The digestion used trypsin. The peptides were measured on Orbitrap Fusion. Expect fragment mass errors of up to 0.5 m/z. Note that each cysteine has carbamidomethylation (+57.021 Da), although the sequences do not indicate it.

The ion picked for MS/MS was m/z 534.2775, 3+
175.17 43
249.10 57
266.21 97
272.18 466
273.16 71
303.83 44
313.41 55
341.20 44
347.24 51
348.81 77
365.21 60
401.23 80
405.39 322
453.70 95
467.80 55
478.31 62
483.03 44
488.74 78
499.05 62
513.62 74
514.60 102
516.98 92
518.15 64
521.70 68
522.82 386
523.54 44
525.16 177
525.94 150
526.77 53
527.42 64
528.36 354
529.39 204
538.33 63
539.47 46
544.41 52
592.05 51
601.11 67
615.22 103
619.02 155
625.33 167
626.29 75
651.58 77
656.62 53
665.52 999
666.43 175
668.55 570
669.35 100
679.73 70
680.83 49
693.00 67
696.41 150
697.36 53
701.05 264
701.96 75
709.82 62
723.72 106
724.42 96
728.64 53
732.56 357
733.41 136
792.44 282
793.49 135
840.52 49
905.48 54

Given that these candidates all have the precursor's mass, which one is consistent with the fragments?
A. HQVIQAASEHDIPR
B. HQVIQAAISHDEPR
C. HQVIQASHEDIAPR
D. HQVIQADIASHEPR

It is D, HQVIQADIASHEPR.

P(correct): 99%
Fragment assignments: 175.17 = y1 | 249.10 = b2-NH3 | 266.21 = b2 | 272.18 = y2 | 347.24 = b3-H2O | 365.21 = b3 | 401.23 = y3 | 405.39 = y7^2 | 453.70 = b8^2 or y8-H2O^2 | 478.31 = b4 | 528.36 = precursor-H2O^3 | 538.33 = y4 | 619.02 = y11^2 | 625.33 = y5 | 626.29 = y5 M+1 | 665.52 = b12^2 | 668.55 = y12^2 | 696.41 = y6 | 697.36 = y6 M+1 | 732.56 = y13^2 | 792.44 = b7 | 793.49 = b7 M+1 | 905.48 = b8